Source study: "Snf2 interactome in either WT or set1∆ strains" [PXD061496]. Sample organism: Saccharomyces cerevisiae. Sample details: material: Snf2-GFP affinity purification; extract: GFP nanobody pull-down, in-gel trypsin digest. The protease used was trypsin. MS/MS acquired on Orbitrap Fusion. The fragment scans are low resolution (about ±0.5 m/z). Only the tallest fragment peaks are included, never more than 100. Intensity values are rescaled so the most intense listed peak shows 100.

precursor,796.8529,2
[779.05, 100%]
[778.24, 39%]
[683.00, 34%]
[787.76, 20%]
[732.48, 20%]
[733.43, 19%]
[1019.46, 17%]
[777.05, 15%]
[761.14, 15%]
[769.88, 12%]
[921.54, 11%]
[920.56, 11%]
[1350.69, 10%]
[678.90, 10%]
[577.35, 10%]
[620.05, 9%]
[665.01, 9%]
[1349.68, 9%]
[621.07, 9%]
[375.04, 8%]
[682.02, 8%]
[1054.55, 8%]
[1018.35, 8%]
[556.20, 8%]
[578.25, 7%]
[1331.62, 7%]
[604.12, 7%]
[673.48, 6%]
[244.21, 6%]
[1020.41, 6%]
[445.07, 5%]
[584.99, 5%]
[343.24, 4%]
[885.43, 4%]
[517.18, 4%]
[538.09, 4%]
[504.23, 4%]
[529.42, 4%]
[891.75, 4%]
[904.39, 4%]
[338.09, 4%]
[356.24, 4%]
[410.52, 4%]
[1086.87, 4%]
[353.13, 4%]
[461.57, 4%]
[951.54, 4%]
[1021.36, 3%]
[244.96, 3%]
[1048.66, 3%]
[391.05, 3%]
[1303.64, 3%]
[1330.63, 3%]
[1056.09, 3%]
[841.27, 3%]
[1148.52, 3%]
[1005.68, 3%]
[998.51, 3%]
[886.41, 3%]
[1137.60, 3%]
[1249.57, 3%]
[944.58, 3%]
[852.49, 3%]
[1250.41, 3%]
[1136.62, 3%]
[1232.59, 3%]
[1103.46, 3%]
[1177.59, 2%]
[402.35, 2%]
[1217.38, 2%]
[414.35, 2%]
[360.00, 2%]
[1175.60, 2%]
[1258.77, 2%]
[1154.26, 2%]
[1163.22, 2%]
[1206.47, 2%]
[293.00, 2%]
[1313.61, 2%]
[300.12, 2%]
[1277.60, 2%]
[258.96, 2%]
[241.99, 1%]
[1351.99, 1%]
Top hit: [Formyl]-EASEEVDDLSM[Oxidation]VPK, probability 0.65; alternatively EAS[Formyl]EEVDDLSM[Oxidation]VPK, probability 0.15; alternatively other, probability 0.20
The site of the modification is ambiguous.
Observed mass: 1591.691 Da
Matched peaks (top candidate): y2 = 244.21; y3 = 343.24; b5-H2O = 556.20; y5 = 577.35; y12²⁺ = 683.00; precursor-H2O²⁺ = 787.76; b8-H2O = 885.43; b8-H2O iso1 = 886.41; y8 = 920.56; b9-H2O = 998.51; y9 = 1019.46; y9 iso1 = 1020.41; b10 = 1103.46; y10 = 1148.52; b11-H2O = 1232.59; b12-H2O = 1331.62; b12 = 1349.68